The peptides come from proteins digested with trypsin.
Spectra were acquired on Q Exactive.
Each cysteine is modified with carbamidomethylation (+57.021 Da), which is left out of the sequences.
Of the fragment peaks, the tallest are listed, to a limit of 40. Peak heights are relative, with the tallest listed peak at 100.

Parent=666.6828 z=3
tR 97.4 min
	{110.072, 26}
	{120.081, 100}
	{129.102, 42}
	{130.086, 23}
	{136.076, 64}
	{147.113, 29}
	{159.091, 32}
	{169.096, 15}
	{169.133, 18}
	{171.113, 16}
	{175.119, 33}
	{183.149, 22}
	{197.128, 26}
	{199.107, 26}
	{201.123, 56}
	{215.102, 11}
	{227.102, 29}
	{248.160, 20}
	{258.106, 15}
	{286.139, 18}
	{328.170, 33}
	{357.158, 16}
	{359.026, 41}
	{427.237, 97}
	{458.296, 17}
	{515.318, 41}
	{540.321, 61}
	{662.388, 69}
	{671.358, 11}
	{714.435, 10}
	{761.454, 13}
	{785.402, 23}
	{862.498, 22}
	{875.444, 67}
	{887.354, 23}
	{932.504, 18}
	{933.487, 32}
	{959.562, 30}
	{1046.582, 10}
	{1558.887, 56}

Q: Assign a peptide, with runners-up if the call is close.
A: YSLEQIMSSPTVFGPLTK
Probability correct: 99%
Other possibilities: none close

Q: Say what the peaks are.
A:
  147.113 y1
  248.160 y2
  458.296 y4
  515.318 y5
  662.388 y6
  761.454 y7
  862.498 y8
  959.562 y9
  1046.582 y10
  129.102 y1-H2O
  130.086 y1-NH3
  286.139 internal SPT
  120.081 imm F
  136.076 imm Y

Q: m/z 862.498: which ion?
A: The peak at m/z 862.498 comes from y8, that is, the last 8 residues (TVFGPLTK), charge 1+.

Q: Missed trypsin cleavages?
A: The peptide contains none.